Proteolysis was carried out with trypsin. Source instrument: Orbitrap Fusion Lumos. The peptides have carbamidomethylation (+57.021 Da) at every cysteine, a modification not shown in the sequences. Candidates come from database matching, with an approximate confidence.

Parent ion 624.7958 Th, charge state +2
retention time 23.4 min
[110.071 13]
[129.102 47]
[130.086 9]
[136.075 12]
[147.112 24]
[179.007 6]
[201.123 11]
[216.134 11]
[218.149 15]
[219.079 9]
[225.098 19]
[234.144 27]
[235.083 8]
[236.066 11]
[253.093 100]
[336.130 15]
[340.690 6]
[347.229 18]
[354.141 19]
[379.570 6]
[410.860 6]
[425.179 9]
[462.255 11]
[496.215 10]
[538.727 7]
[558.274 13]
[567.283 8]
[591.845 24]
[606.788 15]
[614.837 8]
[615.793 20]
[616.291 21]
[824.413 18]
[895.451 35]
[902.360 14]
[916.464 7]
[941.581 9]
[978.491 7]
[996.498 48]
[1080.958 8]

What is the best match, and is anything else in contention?
1. DHTAAQYDLSK - high, 99%

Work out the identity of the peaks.
147.112: y1; 234.144: y2; 347.229: y3; 462.255: y4; 824.413: y7; 895.451: y8; 996.498: y9; 567.283: y10++; 253.093: b2; 354.141: b3; 425.179: b4; 496.215: b5; 902.360: b8; 129.102: y1-H2O; 130.086: y1-NH3; 216.134: y2-H2O; 978.491: y9-H2O; 558.274: y10-H2O++; 235.083: b2-H2O; 336.130: b3-H2O; 225.098: a2; 615.793: parent-H2O++; 201.123: internal-LS; 110.071: imm. H; 136.075: imm. Y; 616.291: parent-H2O++ 13C

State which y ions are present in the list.
y1, y2, y3, y4, y7, y8, y9 and y10.

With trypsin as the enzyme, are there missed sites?
No missed sites.